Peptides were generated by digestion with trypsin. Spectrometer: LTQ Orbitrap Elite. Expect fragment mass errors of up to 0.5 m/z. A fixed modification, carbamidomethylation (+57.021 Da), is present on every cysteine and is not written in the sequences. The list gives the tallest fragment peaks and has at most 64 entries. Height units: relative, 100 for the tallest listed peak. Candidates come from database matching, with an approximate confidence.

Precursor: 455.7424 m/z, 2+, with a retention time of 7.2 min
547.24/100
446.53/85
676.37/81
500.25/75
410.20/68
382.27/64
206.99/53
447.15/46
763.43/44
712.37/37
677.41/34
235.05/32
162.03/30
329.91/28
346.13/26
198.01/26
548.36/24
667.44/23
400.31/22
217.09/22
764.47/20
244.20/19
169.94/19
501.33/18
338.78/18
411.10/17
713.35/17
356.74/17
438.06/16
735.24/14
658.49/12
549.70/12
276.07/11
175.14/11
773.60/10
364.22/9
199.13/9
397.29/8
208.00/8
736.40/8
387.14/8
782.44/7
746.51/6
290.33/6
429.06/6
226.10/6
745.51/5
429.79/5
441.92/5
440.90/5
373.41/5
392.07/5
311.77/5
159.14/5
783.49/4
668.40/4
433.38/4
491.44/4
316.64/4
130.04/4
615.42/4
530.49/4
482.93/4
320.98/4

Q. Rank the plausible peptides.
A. FSEFRPK 0.99

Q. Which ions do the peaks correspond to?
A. 547.24 -> y4, 446.53 -> precursor-H2O²⁺, 676.37 -> y5, 382.27 -> y6²⁺ or y3-H2O, 206.99 -> a2, 763.43 -> y6, 677.41 -> y5 M+1, 235.05 -> b2, 346.13 -> b3-H2O, 548.36 -> y4 M+1, 667.44 -> b5, 400.31 -> y3, 217.09 -> b2-H2O, 244.20 -> y2, 338.78 -> y5²⁺, 364.22 -> b3, 226.10 -> y2-H2O, 745.51 -> y6-H2O, 668.40 -> b5 M+1, 130.04 -> y1-NH3

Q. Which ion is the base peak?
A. That's y4 at m/z 547.24, in other words the last 4 residues (FRPK), charge 1+.

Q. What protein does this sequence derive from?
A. Large ribosomal subunit protein mL46 (Tb07.26A24.460, Q57X87), residues 251 to 257.

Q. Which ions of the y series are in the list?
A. y2, y3, y4, y5 and y6.